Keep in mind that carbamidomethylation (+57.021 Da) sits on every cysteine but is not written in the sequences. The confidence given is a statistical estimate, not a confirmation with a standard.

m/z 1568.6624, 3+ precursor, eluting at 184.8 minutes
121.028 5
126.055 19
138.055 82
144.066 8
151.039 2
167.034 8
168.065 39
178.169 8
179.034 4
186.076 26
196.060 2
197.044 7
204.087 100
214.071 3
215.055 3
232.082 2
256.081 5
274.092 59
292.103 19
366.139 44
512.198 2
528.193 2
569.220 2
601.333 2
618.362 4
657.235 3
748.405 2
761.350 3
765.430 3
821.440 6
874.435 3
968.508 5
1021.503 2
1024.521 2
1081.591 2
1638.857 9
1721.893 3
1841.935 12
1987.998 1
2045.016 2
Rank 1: MTQESALIFPFLNK plus an N-glycan near 3065 Da; its composition is open (confidence 0.90)
Labelled peaks: 138.055 [HexNAc fragment oxonium], 144.066 [HexNAc fragment oxonium], 168.065 [HexNAc-2H2O oxonium], 186.076 [HexNAc-H2O oxonium], 204.087 [HexNAc oxonium], 274.092 [NeuAc-H2O oxonium], 292.103 [NeuAc oxonium], 366.139 [HexHexNAc oxonium], 512.198 [HexHexNAcFuc oxonium], 528.193 [Hex2HexNAc oxonium], 601.333 [y5-NH3], 618.362 [y5], 657.235 [HexHexNAcNeuAc oxonium], 748.405 [y6-NH3], 761.350 [b7], 765.430 [y6], 874.435 [b8], 1021.503 [b9], 1638.857 [Y0], 1841.935 [Y1], 1987.998 [Y1+Fuc], 2045.016 [Y2]

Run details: Recorded for this sample: organism: Mus musculus; material: brain; treatment: untreated; extract: C18 desalting, MAX then HILIC glycopeptide enrichment. Enzymatic digestion was performed using trypsin. Fragment spectra were generated by HCD and measured on Orbitrap Fusion Lumos.